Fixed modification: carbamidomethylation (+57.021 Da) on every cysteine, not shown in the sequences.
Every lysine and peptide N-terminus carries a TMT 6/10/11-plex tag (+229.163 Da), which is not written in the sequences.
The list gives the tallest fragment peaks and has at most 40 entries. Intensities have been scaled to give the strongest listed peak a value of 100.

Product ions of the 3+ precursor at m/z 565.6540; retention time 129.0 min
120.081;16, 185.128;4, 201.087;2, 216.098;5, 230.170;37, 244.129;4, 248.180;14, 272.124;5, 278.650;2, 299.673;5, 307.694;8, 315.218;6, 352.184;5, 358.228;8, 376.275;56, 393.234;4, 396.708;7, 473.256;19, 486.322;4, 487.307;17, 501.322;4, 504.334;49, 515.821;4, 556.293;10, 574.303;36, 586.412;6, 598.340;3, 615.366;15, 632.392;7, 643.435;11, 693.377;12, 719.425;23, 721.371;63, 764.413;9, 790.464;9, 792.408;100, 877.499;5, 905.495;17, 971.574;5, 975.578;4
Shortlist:
  QDTFALASQQK (99%)
PTMs: only the fixed ones; Molecular formula: C69[13C]8H125N17[15N]2O23; Calculated mass: 1693.9405 Da; Matched intensity: 84%; Source protein: 3-ketoacyl-CoA thiolase, peroxisomal (ACAA1, P09110); Protein positions: 199-209; Protein's organism: Homo sapiens
Peak identities: b5 (792.408); b4 (721.371); y1 (376.275); y2 (504.334); intact tag (230.170); b3 (574.303); y4 (719.425); b2 (473.256); y2-17 (487.307); b6 (905.495); imm. F (120.081); y3-17 (615.366); a4 (693.377); b3-18 (556.293); a5 (764.413); y5 (790.464); b1 (358.228); y3 (632.392); a6 (877.499); int(SQ) (216.098); y2-18 (486.322); int(AL) (185.128)

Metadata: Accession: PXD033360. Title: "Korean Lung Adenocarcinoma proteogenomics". Source species: Homo sapiens. Recorded for this sample: material: lung tissue; clinical group: never-smoker lung adenocarcinoma without EGFR or ALK alteration; extract: tryptic peptides, high-pH reversed-phase fraction, global proteome; fraction: 21. The sample was digested using trypsin. Mass spectrometer Q Exactive, fragmentation HCD.